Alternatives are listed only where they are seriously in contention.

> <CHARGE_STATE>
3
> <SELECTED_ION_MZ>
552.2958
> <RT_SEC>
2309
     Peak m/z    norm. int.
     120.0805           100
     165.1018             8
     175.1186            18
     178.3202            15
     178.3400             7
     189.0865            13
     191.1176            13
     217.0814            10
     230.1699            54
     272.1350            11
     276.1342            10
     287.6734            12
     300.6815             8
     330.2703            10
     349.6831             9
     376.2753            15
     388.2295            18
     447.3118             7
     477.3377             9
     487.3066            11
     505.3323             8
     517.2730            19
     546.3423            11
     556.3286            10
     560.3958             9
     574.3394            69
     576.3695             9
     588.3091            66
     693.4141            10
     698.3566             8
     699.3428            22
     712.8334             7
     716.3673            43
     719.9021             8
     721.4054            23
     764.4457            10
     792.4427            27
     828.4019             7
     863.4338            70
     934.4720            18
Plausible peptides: {"SEK(+229.16)FAFQAEVNR": 0.99}
Elemental formula: C71[13C]4H116N19[15N]O22 | Calculated mass: 1653.8678 Da | Precursor error: -1.3 ppm | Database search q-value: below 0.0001 | Organism: Homo sapiens | Observed mass: 1653.866 Da | Order not shown by the fragments: S1-E2, V10-N11
Peak identities:
120.0805	immonium F
175.1186	y1
189.0865	a2
217.0814	b2
230.1699	intact tag
272.1350	y2-NH3
276.1342	int FQ
287.6734	b3++
349.6831	y6-H2O++
388.2295	y3
477.3377	int K(+229.16)F-CO
487.3066	int EK(+229.16)
505.3323	int K(+229.16)F
517.2730	y4
546.3423	a3
556.3286	b3-H2O
574.3394	b3
576.3695	int K(+229.16)FA
588.3091	y5
693.4141	a4
698.3566	y6-H2O
699.3428	y6-NH3
716.3673	y6
719.9021	y10++
721.4054	b4
764.4457	a5
792.4427	b5
863.4338	y7
934.4720	y8

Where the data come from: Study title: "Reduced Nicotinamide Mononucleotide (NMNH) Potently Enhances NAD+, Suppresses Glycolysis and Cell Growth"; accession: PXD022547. The specimen is from Homo sapiens. The protease here was trypsin. MS2 spectra: HCD, acquired on Orbitrap Fusion Lumos.